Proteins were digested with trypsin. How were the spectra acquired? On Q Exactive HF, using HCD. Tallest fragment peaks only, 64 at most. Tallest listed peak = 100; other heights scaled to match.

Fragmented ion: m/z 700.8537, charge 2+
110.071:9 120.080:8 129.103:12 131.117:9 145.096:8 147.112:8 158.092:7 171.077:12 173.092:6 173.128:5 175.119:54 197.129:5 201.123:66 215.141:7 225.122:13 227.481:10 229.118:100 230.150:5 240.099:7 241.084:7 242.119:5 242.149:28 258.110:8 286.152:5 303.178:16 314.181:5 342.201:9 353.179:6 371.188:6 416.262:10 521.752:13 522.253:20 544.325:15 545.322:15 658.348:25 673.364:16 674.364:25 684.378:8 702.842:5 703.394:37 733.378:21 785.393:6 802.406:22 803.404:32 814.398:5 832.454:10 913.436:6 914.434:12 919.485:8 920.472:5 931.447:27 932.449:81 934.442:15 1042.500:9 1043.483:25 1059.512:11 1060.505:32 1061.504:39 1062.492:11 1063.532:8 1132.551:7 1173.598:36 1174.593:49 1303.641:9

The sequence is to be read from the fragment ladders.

The precursor has m/z 700.8537 and charge 2+, which gives a neutral mass of 1399.693 Da.

y series, C-terminal residue first, counted from water plus a proton (19.018):
y1 175.119: +156.101 = R
y2 303.178: +128.059 = Q
y3 416.262: +113.084 = L/I
y4 544.325: +128.063 = Q
y5 673.364: +129.039 = E
y6 802.406: +129.042 = E
y7 931.447: +129.041 = E
y8 1059.512: +128.065 = Q
Gap between the last y ion and the whole peptide (MH+): 341.19 = an unassigned stretch

b ladder (N-terminus first), start = proton (1.007):
b2 229.118: +228.111 = a gap consistent with D + L/I, or E + V, or M + P
b3 342.201: +113.083 = L/I

Partial sequence: <228.111>LQEEEQLQR. L stands for leucine or isoleucine, which have the same mass.

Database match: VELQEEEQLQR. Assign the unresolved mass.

- VE: calculated 228.111, observed 228.111
Whole peptide: calculated 1399.694 Da, measured 1399.693.

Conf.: 99%
Matched peaks: 229.118 (b2); 201.123 (a2); 175.119 (y1); 931.447 (y7); 802.406 (y6); 673.364 (y5); 303.178 (y2); 544.325 (y4); 1059.512 (y8); 416.262 (y3); 342.201 (b3); 158.092 (y1-NH3); 913.436 (y7-H2O); 286.152 (y2-NH3)